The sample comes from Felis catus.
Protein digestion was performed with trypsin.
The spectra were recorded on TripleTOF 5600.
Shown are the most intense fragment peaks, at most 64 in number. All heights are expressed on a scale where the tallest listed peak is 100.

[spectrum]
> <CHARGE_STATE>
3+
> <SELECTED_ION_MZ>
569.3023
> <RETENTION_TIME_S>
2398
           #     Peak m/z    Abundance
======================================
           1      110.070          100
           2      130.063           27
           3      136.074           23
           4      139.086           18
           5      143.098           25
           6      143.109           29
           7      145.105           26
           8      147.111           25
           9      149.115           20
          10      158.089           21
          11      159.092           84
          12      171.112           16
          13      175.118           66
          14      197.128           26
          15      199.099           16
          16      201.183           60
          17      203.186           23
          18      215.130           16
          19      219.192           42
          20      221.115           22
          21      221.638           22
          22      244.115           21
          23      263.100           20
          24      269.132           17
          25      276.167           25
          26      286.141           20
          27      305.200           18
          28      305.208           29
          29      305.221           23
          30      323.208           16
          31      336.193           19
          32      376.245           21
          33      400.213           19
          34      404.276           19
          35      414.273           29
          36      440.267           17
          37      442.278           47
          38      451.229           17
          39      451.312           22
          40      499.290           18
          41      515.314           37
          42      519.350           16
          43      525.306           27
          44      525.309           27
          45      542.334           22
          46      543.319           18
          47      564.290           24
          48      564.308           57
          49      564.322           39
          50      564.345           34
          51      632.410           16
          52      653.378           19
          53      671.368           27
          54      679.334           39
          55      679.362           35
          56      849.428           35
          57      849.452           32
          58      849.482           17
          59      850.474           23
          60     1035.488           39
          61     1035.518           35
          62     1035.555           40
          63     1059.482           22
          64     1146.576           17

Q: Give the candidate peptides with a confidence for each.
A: (itraq8)-HTQWGIDFLER, probability 99%

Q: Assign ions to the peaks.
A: 110.070 [imm(H)] | 158.089 [y1-NH3] | 159.092 [imm(W)] | 175.118 [y1] | 221.638 [b1++] | 336.193 [b3++] | 400.213 [y3-NH3] | 414.273 [a1] | 442.278 [b1] | 515.314 [a2] | 525.309 [b2-H2O] | 543.319 [b2] | 564.308 [y4] | 653.378 [b3-H2O] | 671.368 [b3] | 679.334 [y5] | 849.452 [y7] | 1035.518 [y8] | 1146.576 [y9-NH3]